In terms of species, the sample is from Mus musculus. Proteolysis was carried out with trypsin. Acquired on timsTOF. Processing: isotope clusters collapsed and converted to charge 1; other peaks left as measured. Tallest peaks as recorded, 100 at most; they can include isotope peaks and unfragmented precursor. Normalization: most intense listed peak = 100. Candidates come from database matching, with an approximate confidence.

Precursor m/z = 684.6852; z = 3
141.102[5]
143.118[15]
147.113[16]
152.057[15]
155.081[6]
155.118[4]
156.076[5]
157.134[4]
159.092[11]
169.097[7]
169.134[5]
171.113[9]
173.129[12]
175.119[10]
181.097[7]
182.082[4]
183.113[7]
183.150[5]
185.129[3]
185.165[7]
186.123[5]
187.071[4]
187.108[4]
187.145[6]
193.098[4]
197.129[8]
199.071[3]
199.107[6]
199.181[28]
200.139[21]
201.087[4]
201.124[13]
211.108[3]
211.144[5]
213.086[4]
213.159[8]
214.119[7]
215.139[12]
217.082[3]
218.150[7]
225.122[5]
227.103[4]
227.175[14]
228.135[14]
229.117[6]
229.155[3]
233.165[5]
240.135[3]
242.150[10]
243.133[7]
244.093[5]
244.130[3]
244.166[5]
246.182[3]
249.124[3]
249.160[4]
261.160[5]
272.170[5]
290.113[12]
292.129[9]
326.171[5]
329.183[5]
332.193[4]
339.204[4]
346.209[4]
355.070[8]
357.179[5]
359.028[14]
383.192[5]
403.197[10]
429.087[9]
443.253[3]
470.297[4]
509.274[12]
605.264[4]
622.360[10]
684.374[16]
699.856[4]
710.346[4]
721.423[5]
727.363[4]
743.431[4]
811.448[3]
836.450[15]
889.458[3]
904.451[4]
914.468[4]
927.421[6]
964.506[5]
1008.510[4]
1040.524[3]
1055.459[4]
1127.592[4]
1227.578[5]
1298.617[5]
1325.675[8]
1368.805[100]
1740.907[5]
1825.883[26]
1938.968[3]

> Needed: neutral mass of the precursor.
2051.034 Da, which is the difference m/z − 1.00728 multiplied by 3.

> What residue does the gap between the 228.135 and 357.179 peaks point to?
The distance between the peaks is 129.044, which fits the residue mass of glutamate (E), 129.043.

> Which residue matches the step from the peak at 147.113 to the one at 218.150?
The separation is 71.037, consistent with alanine (A) at residue mass 71.037.

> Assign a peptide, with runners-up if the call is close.
1. NLEEGLAPTYQDVLYQAK, good, 90%

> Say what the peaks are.
200.139  a2
147.113  y1
836.450  y7
228.135  b2
201.124  y2-17
509.274  y4
622.360  y5
242.150  GLA internal
1325.675  y11
218.150  y2
964.506  y8
357.179  b3
721.423  y6
329.183  a3
727.363  b7
904.451  y16-17^2
1127.592  y9
346.209  y3
710.346  b7-17
339.204  GLAP internal
211.108  b2-17

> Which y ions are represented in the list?
y1, y2, y3, y4, y5, y6, y7, y8, y9 and y11.

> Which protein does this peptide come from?
Ras GTPase-activating-like protein IQGAP1 (Iqgap1, Q9JKF1), residues 249 to 266; number of other genes with the same peptide: 1.

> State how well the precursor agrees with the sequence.
That is an error of +6.2 ppm, since the calculated m/z is 684.6810.